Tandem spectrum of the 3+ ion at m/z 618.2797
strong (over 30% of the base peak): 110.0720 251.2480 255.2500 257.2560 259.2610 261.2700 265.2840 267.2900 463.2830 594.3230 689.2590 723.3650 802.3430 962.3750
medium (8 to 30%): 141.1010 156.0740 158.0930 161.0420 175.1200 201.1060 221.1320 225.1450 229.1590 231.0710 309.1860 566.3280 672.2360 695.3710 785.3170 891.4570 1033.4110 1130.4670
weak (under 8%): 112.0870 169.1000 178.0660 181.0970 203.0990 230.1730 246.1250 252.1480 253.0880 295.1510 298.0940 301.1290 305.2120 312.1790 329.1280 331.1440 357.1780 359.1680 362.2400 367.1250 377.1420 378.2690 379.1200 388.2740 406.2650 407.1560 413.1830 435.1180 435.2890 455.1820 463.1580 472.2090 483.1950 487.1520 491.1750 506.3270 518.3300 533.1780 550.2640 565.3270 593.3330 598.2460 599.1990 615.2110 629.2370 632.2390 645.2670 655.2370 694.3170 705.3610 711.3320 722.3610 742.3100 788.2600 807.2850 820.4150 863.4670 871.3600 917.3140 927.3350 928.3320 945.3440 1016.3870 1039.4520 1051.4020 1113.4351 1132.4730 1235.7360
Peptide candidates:
1) [+304.2071]-TGMEPAC[+57.0215]LGC[+57.0215]C[+57.0215]HR (confidence 99%)
Elemental formula: C67[13C]7H122N22[15N]2O23S4 | Calculated monoisotopic mass: 1851.8173 Da | Share of listed intensity explained: 44% | Backbone bonds with an ion: 12 of 12 | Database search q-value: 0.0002 | Measured neutral mass: 1851.817 Da
Marked peaks: immonium H (110.07), immonium R-17 (112.09), y1-17 (158.09), y1 (175.12), y2-17 (295.15), int C[+57.0215]H (298.09), whole tag (305.21), y2 (312.18), int PAC[+57.0215] (329.13), int C[+57.0215]LG (331.14), a1 (378.27), b1 (406.27), a2 (435.29), y3-17 (455.18), b2 (463.28), y3 (472.21), y12(3+) (483.20), int C[+57.0215]LGC[+57.0215] (491.18), a3 (566.33), b3 (594.32), y4-17 (615.21), y4 (632.24), y5-17 (672.24), y5 (689.26), a4 (695.37), b4-18 (705.36), b4 (723.37), y6-17 (785.32), y6 (802.34), b5 (820.42), a6 (863.47), b6 (891.46), y7-17 (945.34), y7 (962.38), y8-17 (1016.39), y8 (1033.41), y9-17 (1113.44), y9 (1130.47)

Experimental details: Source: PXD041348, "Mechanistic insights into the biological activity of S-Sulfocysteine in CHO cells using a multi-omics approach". Origin (species): Cricetulus griseus. Sample details: run type: fraction series; strain: CHO-K1 GS; material: cells; extract: tryptic peptides, high pH reversed-phase fraction; fraction: fraction 2. Enzyme: trypsin. Instrument = timsTOF Pro.